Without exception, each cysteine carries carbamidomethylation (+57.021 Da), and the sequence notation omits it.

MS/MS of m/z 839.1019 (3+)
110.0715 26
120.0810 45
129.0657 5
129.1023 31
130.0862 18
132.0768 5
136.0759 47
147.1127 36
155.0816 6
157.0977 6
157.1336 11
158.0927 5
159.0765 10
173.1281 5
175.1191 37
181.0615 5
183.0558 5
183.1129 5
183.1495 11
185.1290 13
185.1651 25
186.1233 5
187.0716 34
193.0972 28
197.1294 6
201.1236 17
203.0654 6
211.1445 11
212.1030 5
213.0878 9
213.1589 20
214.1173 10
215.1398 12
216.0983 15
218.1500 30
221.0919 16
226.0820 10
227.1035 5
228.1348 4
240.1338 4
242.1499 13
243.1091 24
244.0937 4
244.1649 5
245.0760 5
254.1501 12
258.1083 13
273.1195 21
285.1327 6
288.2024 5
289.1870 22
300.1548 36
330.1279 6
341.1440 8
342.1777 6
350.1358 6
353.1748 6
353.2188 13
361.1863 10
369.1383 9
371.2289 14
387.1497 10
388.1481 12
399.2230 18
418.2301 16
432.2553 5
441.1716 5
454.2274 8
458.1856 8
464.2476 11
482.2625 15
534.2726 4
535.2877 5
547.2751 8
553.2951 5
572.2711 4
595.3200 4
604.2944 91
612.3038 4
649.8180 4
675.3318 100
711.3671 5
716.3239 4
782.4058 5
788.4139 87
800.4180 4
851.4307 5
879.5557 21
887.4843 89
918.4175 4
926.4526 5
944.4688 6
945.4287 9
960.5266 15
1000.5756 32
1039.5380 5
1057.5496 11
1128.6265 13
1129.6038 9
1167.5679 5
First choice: EGLVTAGTASGISDGAGAIVLAGEEAAK
Estimated probability: 0.50
Could also be: EGIVTAGTASGISDGAGAIVLAGEEAAK, 0.50
The sequence fits with Ile and with Leu.
Fragment matches for the first candidate: 129.07 [AG internal], 129.10 [y_1-H2O], 130.09 [y_1-NH3], 147.11 [y_1], 157.13 [AI-CO internal], 159.08 [a_2], 185.13 [AI internal], 185.17 [LV-CO internal], 187.07 [b_2], 201.12 [y_2-NH3], 203.07 [SD internal], 213.16 [LV internal], 216.10 [ASG internal], 218.15 [y_2], 242.15 [GAI internal], 244.09 [DGA internal], 258.11 [AGE internal], 289.19 [y_3], 300.15 [b_3], 330.13 [EEA internal], 371.23 [a_4], 387.15 [AGEE internal], 399.22 [b_4], 418.23 [y_4], 482.26 [b_5-H2O], 547.28 [y_5], 553.30 [b_6-H2O], 604.29 [y_6], 675.33 [y_7], 711.37 [b_8-H2O], 782.41 [b_9-H2O], 788.41 [y_8], 800.42 [b_9], 887.48 [y_9], 926.45 [b_11-H2O], 944.47 [b_11], 1000.58 [y_10], 1039.54 [b_12-H2O], 1057.55 [b_12], 1128.63 [y_12]

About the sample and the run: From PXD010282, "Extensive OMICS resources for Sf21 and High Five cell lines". Organisms in this study: Spodoptera frugiperda and Trichoplusia ni. Sample details: strain: Sf21; material: cells; extract: tryptic peptides, high pH reversed-phase prefractionated; method: MaxQuant Andromeda peak list, HCD FTMS. Proteins were subjected to digestion with trypsin. The peak lists were processed by MaxQuant, which moves fragments of known charge to their 1+ m/z.